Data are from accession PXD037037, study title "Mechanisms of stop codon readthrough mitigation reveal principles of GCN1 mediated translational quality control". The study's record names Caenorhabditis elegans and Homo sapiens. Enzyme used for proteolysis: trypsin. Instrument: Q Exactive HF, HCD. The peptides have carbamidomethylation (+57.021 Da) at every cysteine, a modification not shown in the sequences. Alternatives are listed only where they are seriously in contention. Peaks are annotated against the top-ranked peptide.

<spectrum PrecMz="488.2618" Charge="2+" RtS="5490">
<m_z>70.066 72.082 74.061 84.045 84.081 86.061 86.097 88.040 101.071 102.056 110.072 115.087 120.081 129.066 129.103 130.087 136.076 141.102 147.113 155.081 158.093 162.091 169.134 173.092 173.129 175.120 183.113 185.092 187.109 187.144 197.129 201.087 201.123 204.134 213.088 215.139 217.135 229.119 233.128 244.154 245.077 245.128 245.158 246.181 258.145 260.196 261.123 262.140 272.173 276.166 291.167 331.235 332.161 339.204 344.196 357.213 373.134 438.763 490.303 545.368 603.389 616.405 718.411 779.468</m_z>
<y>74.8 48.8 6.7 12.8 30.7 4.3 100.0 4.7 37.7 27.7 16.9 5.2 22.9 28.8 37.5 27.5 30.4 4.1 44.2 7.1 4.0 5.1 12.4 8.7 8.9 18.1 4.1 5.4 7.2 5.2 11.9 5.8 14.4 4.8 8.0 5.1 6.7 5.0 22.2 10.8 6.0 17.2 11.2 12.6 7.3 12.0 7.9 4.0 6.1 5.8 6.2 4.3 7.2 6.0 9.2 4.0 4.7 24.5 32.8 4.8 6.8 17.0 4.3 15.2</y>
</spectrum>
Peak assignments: 147.113 y1+, 246.181 y2+, 490.303 y4+, 603.389 y5+, 718.411 y6+, 129.066 b2+, 373.134 b4+, 129.103 y1-H2O+, 130.087 y1-NH3+, 101.071 a2+, 173.092 internal AE-CO, 201.087 internal AE, 201.123 internal DI-CO, 217.135 internal PF-CO, 229.119 internal DI, 245.077 internal ED, 245.128 internal PF, 344.196 internal PFV, 70.066 Imm-P, 72.082 Imm-V, 84.045 Imm-E-H2O, 84.081 Imm-K-NH3, 86.097 Imm-L/I, 88.040 Imm-D, 102.056 Imm-E, 120.081 Imm-F
Top hit: GAEDIPFVK, firm
Mods: none; Chemical formula: C45H70N10O14; Source protein: Putative endoplasmic reticulum metallopeptidase 1-B (C44B7.11, Q18600); Position in protein: 692-700; Protein's organism: Caenorhabditis elegans; Neutral mass: 974.509 Da
Apparently also in the isolation window: VPYALTAIK, charge 2, m/z 488.30; its peaks: 197.129 b2+, 260.196 y2+, 331.235 y3+, 545.368 y5+, 616.405 y6+, 779.468 y7+